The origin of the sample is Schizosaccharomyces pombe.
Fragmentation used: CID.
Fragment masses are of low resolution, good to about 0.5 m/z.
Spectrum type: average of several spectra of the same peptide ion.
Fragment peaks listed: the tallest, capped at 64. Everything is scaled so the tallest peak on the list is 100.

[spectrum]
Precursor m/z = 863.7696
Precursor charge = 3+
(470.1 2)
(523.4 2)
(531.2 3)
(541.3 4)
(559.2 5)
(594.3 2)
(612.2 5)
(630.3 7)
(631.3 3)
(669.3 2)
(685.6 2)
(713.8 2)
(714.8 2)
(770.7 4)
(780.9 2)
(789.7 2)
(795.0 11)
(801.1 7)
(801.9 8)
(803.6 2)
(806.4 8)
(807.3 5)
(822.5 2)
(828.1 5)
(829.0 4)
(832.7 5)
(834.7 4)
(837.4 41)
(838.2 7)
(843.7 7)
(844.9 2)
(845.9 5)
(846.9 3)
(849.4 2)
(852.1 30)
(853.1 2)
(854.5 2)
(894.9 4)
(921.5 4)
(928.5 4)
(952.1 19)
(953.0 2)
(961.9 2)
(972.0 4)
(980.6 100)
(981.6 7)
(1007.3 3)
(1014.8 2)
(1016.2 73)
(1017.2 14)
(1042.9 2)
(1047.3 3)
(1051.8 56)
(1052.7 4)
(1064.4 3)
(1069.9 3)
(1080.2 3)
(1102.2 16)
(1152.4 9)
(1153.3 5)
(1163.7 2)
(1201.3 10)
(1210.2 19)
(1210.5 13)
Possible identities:
1. AVDTTAAGDTFIGAFSNSIAHGQPLK	99%
Modifications: none; Molecular formula: C114H177N31O38; Intensity explained: 56%; Cleavages seen: 9 of 25; From protein: Ribokinase (rbk1, O60116)
Explained peaks:
ion	m/z
b6-18	541.3
b6	559.2
b7-18	612.2
b7	630.3
b7 isotope	631.3
b8-18	669.3
y14^2	713.8
y18^2	952.1
y19^2	980.6
y20^2	1016.2
y21^2	1051.8
y10	1064.4
y22^2	1102.2
y23^2	1152.4
y24-18^2	1201.3
y24^2	1210.2